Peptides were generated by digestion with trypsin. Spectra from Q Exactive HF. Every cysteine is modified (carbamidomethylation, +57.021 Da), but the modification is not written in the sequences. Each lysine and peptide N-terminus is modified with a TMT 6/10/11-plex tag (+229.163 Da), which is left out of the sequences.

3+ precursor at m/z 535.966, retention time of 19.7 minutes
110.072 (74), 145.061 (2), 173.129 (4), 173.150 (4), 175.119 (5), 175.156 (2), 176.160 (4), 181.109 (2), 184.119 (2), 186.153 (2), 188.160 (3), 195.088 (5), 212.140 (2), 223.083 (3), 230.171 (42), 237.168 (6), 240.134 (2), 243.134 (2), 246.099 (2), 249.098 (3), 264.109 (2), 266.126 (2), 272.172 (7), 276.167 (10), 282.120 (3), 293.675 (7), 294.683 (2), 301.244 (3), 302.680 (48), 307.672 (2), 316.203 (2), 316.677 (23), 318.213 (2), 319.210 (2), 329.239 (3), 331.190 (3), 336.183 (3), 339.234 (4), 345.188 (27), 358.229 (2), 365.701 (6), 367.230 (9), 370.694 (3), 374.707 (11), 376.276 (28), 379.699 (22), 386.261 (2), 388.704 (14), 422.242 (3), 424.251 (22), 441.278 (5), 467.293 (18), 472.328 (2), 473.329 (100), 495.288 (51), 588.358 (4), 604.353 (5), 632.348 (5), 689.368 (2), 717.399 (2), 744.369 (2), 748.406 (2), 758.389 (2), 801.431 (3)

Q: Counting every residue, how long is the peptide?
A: Length: 11 residues.

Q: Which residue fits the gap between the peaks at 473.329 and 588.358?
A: Difference 115.029, in line with aspartate (D) (residue mass 115.027).

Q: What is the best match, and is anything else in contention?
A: HGAHGSLEDPK (secure, 99%)

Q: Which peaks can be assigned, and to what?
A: 473.329: y2+, 110.072: Imm-H, 495.288: b3+, 230.171: cleaved tag, 376.276: y1+, 345.188: b5++, 316.677: b4++, 379.699: b6-H2O++, 424.251: b2+, 467.293: a3+, 388.704: b6++, 367.230: b1+, 237.168: y2++, 604.353: a4+, 632.348: b4+, 195.088: HG internal, 588.358: y3+, 339.234: a1+, 336.183: b5-H2O++, 282.120: HGS internal, 294.683: y3++, 264.109: HGS-H2O internal, 307.672: b4-H2O++, 717.399: y4+, 266.126: GAH internal, 689.368: b5+, 184.119: b1++, 758.389: b6-H2O+, 243.134: LE internal, 145.061: GS internal

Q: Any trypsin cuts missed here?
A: No site was missed.